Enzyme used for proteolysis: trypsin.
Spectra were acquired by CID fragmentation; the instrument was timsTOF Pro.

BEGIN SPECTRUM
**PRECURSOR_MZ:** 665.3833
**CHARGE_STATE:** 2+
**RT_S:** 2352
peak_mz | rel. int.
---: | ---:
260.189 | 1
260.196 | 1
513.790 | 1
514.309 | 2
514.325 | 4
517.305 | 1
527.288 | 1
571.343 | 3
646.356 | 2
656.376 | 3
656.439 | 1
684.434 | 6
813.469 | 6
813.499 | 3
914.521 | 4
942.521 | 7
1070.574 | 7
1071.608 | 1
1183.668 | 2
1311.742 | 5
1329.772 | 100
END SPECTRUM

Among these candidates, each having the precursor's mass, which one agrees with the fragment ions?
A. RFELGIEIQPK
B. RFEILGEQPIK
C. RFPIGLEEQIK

C: RFPIGLEEQIK. Compare the matched b and y ions: 2 for A, 4 for B and 9 for C.

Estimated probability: 99%
Annotated peaks: 260.196 [y(2)], 513.790 [y(9)^2], 514.309 [b(4)], 517.305 [y(4)], 527.288 [b(9)-NH3^2], 571.343 [b(5)], 646.356 [y(5)], 656.376 [parent-H2O^2], 684.434 [b(6)], 813.469 [b(7)], 914.521 [a(8)], 942.521 [b(8)], 1070.574 [b(9)], 1183.668 [b(10)], 1329.772 [parent]